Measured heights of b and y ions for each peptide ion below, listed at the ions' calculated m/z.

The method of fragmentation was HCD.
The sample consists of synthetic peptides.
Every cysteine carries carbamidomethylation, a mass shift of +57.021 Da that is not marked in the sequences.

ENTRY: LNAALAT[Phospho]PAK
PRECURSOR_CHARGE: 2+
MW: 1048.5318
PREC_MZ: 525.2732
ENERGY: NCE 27
Peak m/z	Relative	annotation
147.113	0.09	y1
228.134	0.76	b2
299.171	0.41	b3
315.203	0.23	y3
340.673	0.02	y6++
370.208	0.17	b4
376.191	0.02	y7++
411.710	0.02	y8++
468.731	0.05	y9++
483.293	0.05	b5
496.217	0.06	y4
554.330	0.01	b6
567.254	0.43	y5
680.338	0.81	y6
751.375	0.64	y7
822.412	1.00	y8
832.396	0.03	b8
903.434	0.04	b9
936.455	0.37	y9

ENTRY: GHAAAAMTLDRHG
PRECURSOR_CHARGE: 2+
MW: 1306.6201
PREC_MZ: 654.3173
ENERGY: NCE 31
Peak m/z	Relative	annotation
195.088	1.00	b2
213.098	0.06	y2
266.125	0.60	b3
337.162	0.37	b4
369.199	0.16	y3
408.199	0.27	b5
479.236	0.18	b6
610.277	0.08	b7
616.801	0.07	b12++
698.358	0.16	y6
829.398	0.24	y7
900.436	0.47	y8
971.473	0.41	y9
1042.510	0.48	y10
1113.547	0.69	y11

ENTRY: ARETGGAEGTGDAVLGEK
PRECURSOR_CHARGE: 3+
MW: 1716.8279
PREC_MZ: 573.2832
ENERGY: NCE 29
Peak m/z	Relative	annotation
147.113	0.15	y1
228.146	0.02	b2
276.155	0.07	y2
322.162	0.13	b7++
333.177	0.36	y3
386.683	0.15	b8++
415.194	0.08	b9++
445.235	0.10	y9++
446.261	0.42	y4
458.236	0.06	b4
465.717	0.08	b10++
515.257	0.16	b5
545.329	0.15	y5
551.742	0.03	b12++
572.279	0.50	b6
573.786	0.28	y12++
587.260	0.04	b13++
616.366	0.33	y6
643.316	1.00	b7
731.393	0.38	y7
772.358	0.75	b8
788.415	0.93	y8
829.380	0.36	b9
889.463	0.20	y9
930.428	0.03	b10
946.484	0.44	y10
1075.527	0.03	y11
1173.513	0.02	b13

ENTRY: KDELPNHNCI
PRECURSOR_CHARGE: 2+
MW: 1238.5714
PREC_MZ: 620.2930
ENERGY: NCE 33
Peak m/z	Relative	annotation
132.102	0.02	y1
244.129	0.42	b2
292.133	0.36	y2
373.172	0.21	b3
377.669	0.02	y6++
406.175	0.13	y3
417.709	0.18	b7++
474.730	0.33	b8++
486.256	0.39	b4
543.234	0.40	y4
554.746	0.22	b9++
583.309	0.02	b5
657.277	0.12	y5
697.352	0.15	b6
754.330	1.00	y6
834.410	0.18	b7
867.414	0.15	y7
948.453	0.10	b8
996.457	0.08	y8
1111.484	0.20	y9

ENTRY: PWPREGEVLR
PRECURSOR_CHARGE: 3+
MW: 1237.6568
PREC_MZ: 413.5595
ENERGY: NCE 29
Peak m/z	Relative	annotation
175.119	0.08	y1
284.139	0.07	b2
288.203	0.01	y2
387.271	0.03	y3
429.743	0.03	y7++
478.270	1.00	y8++
571.309	0.35	y9++
573.336	0.02	y5
702.378	0.04	y6

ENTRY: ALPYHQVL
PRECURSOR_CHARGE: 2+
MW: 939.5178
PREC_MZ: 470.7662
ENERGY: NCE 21
Peak m/z	Relative	annotation
132.102	0.02	y1
185.128	0.16	b2
378.706	1.00	y6++
405.219	0.02	b7++
435.248	0.01	y7++
496.288	0.01	y4
659.351	0.01	y5
756.404	0.50	y6
809.430	0.03	b7

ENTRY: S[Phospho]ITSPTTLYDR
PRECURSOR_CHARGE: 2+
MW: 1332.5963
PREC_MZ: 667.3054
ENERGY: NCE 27
Peak m/z	Relative	annotation
175.119	0.08	y1
281.090	0.07	b2
290.146	0.03	y2
382.137	0.06	b3
433.224	0.08	y7++
453.209	0.07	y3
566.293	0.05	y4
667.341	1.00	y5
768.389	0.03	y6
865.441	0.67	y7
952.473	0.23	y8
1053.521	0.21	y9

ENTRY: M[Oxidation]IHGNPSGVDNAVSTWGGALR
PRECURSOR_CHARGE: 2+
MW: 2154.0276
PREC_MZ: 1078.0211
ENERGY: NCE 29
Peak m/z	Relative	annotation
175.119	0.09	y1
288.203	0.05	y2
398.186	0.29	b3
455.207	0.06	b4
473.283	0.05	y5
569.250	0.56	b5
659.362	0.05	y6
847.442	0.20	y8
946.510	0.16	y9
947.961	1.00	y19++
1004.503	0.05	y20++
1024.452	0.19	b10
1131.591	0.30	y11
1246.617	0.22	y12
1345.686	0.06	y13
1402.707	0.15	y14
1586.792	0.92	y16
1700.835	0.09	y17
1757.857	0.34	y18

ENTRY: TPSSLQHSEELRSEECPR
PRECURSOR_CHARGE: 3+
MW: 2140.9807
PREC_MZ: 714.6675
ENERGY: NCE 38
Peak m/z	Relative	annotation
175.119	0.10	y1
199.108	0.26	b2
272.172	0.12	y2
286.140	0.06	b3
373.172	0.07	b4
432.202	0.21	y3
467.214	0.03	y7++
486.256	0.03	b5
523.756	0.42	y8++
561.245	0.17	y4
588.277	0.15	y9++
652.799	0.11	y10++
690.288	0.04	y5
696.315	0.61	y11++
764.844	1.00	y12++
777.320	0.19	y6
828.873	0.59	y13++
885.415	0.35	y14++
928.931	0.49	y15++
933.421	0.02	y7
972.447	0.94	y16++
1020.974	0.14	y17++
1046.505	0.03	y8
1096.491	0.02	b10

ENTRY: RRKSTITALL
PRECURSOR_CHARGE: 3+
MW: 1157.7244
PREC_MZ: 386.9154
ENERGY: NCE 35
Peak m/z	Relative	annotation
132.102	0.60	y1
157.108	0.01	b2++
245.186	0.07	y2
313.210	0.02	b2
315.196	0.06	b5++
371.738	0.09	b6++
422.262	0.55	b7++
457.780	1.00	b8++
514.322	0.19	b9++
629.384	0.02	b5
843.516	0.03	b7
914.553	0.06	b8